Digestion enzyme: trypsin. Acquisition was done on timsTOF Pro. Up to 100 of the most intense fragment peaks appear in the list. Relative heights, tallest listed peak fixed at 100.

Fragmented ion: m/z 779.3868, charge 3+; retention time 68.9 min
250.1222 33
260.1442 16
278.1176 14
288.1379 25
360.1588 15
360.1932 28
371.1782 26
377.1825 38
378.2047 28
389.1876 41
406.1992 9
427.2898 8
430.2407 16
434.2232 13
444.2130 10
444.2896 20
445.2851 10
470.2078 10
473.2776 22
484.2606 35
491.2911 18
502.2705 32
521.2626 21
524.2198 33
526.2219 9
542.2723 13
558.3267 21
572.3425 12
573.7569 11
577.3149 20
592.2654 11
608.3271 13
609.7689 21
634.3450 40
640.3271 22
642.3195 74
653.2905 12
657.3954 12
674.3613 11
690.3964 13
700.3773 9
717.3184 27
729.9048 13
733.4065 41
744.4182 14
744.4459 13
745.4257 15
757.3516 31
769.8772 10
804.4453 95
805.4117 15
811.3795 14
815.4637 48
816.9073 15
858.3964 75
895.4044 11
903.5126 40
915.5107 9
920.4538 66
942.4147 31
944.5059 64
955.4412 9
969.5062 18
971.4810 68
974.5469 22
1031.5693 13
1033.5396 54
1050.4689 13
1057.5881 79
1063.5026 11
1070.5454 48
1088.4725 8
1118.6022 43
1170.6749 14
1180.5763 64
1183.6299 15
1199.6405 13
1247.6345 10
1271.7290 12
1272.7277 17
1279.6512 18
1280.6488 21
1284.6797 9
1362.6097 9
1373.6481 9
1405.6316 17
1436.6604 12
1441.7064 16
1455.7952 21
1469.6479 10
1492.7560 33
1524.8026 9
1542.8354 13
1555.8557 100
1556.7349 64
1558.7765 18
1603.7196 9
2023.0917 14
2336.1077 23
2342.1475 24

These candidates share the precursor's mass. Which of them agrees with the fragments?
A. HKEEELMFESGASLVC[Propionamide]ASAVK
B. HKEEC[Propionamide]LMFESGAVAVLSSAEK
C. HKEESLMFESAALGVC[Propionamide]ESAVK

The peptide is HKEEC[Propionamide]LMFESGAVAVLSSAEK (B). In terms of matched b and y ions, the counts are 2 for A, 18 for B and 3 for C.

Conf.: secure
Matched peaks: 406.1992 b_6(2+), 434.2232 y_4, 521.2626 y_5, 609.7689 b_9(2+), 634.3450 y_6, 653.2905 b_10(2+), 717.3184 b_12(2+), 733.4065 y_7, 804.4453 y_8, 811.3795 b_6, 903.5126 y_9, 942.4147 b_7, 971.4810 y_18(2+), 974.5469 y_10, 1031.5693 y_11, 1118.6022 y_12, 1247.6345 y_13, 1603.7196 b_14, 2336.1077 prec
Probable co-eluting peptide: NYVM[Oxidation]IDDISELTK, 2+, precursor 778.88. Ions: 377.1825 b_3, 524.2198 b_4, 577.3149 y_5, 920.4538 y_8, 1033.5396 y_9, 1180.5763 y_10, 1279.6512 y_11